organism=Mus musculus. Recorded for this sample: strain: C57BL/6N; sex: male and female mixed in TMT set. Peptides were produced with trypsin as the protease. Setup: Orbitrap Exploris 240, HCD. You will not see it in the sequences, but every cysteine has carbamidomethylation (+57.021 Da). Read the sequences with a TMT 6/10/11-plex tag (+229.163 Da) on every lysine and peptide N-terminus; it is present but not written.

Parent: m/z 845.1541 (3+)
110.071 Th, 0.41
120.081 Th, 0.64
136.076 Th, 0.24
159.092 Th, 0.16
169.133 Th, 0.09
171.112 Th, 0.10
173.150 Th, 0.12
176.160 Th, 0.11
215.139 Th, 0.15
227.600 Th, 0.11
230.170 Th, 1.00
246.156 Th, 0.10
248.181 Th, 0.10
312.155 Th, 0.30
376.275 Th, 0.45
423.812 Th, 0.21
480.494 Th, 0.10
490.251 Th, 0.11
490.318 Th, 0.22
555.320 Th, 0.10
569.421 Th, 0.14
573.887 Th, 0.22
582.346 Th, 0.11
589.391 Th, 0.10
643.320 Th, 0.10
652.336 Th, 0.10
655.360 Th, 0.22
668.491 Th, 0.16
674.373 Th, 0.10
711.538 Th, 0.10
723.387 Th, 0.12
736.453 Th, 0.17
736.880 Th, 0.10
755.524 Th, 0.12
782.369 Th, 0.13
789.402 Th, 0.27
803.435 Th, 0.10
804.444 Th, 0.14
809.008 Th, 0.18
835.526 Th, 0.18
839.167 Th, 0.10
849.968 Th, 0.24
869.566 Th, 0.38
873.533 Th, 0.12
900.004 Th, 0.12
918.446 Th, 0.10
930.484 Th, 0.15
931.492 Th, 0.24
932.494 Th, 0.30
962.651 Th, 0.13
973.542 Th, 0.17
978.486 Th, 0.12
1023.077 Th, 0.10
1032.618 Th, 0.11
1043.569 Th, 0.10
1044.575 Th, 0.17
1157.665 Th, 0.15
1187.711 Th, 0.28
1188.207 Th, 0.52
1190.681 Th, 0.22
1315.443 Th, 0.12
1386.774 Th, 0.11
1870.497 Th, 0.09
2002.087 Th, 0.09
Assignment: MLAEDELRDAVLLVFVNK
How sure: 99%
Molecular formula: C109[13C]8H195N25[15N]2O32S
Calculated mass: 2532.4391 Da
Share of listed intensity explained: 31%
From protein: ADP-ribosylation factor 2 (Arf2, Q8BSL7)
Organism: Mus musculus
Measured neutral mass: 2532.440 Da
Annotated peaks:
110.071 Th, 0.41 = none
120.081 Th, 0.64 = imm. F
136.076 Th, 0.24 = none
159.092 Th, 0.16 = none
169.133 Th, 0.09 = none
171.112 Th, 0.10 = none
173.150 Th, 0.12 = none
176.160 Th, 0.11 = none
215.139 Th, 0.15 = none
227.600 Th, 0.11 = none
230.170 Th, 1.00 = cleaved tag
246.156 Th, 0.10 = none
248.181 Th, 0.10 = none
312.155 Th, 0.30 = none
376.275 Th, 0.45 = y1
423.812 Th, 0.21 = none
480.494 Th, 0.10 = none
490.251 Th, 0.11 = none
490.318 Th, 0.22 = y2
555.320 Th, 0.10 = none
569.421 Th, 0.14 = none
573.887 Th, 0.22 = none
582.346 Th, 0.11 = none
589.391 Th, 0.10 = y3
643.320 Th, 0.10 = b9-NH3^2
652.336 Th, 0.10 = none
655.360 Th, 0.22 = none
668.491 Th, 0.16 = none
674.373 Th, 0.10 = b4
711.538 Th, 0.10 = none
723.387 Th, 0.12 = none
736.453 Th, 0.17 = y4
736.880 Th, 0.10 = b11^2
755.524 Th, 0.12 = none
782.369 Th, 0.13 = none
789.402 Th, 0.27 = b5
803.435 Th, 0.10 = none
804.444 Th, 0.14 = none
809.008 Th, 0.18 = none
835.526 Th, 0.18 = y5
839.167 Th, 0.10 = none
849.968 Th, 0.24 = b13^2
869.566 Th, 0.38 = none
873.533 Th, 0.12 = none
900.004 Th, 0.12 = none
918.446 Th, 0.10 = b6
930.484 Th, 0.15 = none
931.492 Th, 0.24 = none
932.494 Th, 0.30 = none
962.651 Th, 0.13 = none
973.542 Th, 0.17 = none
978.486 Th, 0.12 = none
1023.077 Th, 0.10 = none
1032.618 Th, 0.11 = none
1043.569 Th, 0.10 = none
1044.575 Th, 0.17 = none
1157.665 Th, 0.15 = none
1187.711 Th, 0.28 = none
1188.207 Th, 0.52 = none
1190.681 Th, 0.22 = none
1315.443 Th, 0.12 = none
1386.774 Th, 0.11 = none
1870.497 Th, 0.09 = none
2002.087 Th, 0.09 = none